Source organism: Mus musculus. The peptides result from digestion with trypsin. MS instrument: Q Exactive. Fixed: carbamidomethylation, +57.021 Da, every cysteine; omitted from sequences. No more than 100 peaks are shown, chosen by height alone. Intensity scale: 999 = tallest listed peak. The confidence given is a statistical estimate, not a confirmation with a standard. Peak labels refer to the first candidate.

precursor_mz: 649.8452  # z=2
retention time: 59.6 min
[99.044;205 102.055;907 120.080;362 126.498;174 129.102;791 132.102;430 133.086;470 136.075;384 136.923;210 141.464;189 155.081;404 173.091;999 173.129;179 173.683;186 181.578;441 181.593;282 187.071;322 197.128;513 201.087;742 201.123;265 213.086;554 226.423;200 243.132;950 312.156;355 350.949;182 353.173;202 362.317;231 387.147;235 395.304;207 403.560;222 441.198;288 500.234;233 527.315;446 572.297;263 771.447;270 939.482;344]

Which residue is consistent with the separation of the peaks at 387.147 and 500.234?
The distance between the peaks is 113.087, which fits the residue mass of leucine or isoleucine (L/I), 113.084.

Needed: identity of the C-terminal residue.
Leucine or isoleucine [L/I].

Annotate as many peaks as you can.
y1 132.102; y5 572.297; b2 201.087; b4 387.147; b5 500.234; b9 939.482; y2-H2O 243.132; a2 173.091; internal VPD 312.156; internal PDVE 441.198; E immonium 102.055

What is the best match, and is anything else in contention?
AEGEIKVPDVEL, very high, 99%

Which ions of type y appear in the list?
y1 and y5.